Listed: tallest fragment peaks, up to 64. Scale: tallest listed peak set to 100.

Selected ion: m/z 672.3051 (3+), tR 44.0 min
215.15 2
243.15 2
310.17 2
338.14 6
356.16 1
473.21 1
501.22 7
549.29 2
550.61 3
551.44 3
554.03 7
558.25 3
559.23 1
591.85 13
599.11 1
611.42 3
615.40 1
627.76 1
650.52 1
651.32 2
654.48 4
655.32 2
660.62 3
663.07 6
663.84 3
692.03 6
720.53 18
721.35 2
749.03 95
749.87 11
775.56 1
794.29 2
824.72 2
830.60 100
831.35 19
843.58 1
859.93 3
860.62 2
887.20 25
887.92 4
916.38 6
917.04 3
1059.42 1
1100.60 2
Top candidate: ELIYGGGAYESEDSPYHK (confidence 90%)
Formula: C90H127N21O32 | Mass error: -1.1 ppm | Matched intensity: 75% | Source protein: Alpha-glucosidase (SAMN02745229_02844, A0A1M5ZZ77) | Protein positions: 312-329 | Taxon: Butyrivibrio fibrisolvens | Precursor neutral mass: 2013.893 Da | Order not shown by the fragments: E1-L2, G7-K18
Peak identities: y15^2+ (830.60), y14^2+ (749.03), y16^2+ (887.20), y13^2+ (720.53), y16^3+ (591.85), y15^3+ (554.03), b4-H2O (501.22), b3-H2O (338.14), y12^2+ (692.03), y11-H2O^2+ (654.48), b5-H2O (558.25), b2 (243.15), b5-H2O isotope (559.23)

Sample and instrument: The sample: medium: YCFA medium. enzyme=trypsin. For these spectra the fragmentation method was CID. Fragments were measured at unit resolution, so match them within 0.5 m/z.